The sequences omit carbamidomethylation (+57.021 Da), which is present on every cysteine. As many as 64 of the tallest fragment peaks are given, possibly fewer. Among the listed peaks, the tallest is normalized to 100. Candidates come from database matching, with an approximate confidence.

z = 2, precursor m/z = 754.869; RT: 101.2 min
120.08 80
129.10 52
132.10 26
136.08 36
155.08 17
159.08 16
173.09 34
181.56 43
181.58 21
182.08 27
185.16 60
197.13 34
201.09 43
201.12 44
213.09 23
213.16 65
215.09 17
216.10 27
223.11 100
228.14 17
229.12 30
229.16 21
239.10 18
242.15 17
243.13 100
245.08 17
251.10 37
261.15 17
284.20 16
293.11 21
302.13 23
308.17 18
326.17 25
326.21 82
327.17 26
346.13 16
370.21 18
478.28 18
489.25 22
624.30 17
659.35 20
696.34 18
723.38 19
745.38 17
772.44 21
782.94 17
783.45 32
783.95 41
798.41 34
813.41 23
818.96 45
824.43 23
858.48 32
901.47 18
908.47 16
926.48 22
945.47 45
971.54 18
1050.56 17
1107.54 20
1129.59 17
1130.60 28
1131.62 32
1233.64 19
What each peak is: {"132.10": "y1", "261.15": "y2", "213.16": "b2", "284.20": "b3", "798.41": "b9", "945.47": "b10", "243.13": "y2-H2O", "185.16": "a2", "242.15": "LAG internal", "302.13": "TAE internal", "120.08": "imm. F"}
Peptide candidates: {"VLAGAAEEGFMTAEL": 0.90}
Mods: none
Formula: C66H105N15O23S
Monoisotopic mass: 1507.7228 Da
Explained intensity: 25%
Cleavages seen: 6 of 14
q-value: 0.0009
Source protein: Guanine nucleotide-binding protein G(i) subunit alpha-1 (GNAI1, P63096)
Residues: 109-123
Taxon: Homo sapiens
Observed mass: 1507.723 Da

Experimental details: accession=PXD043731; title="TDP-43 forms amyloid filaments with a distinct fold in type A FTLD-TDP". The sample under study is from Homo sapiens. The sample was digested using chymotrypsin. Instrument and fragmentation method: Orbitrap Eclipse, HCD.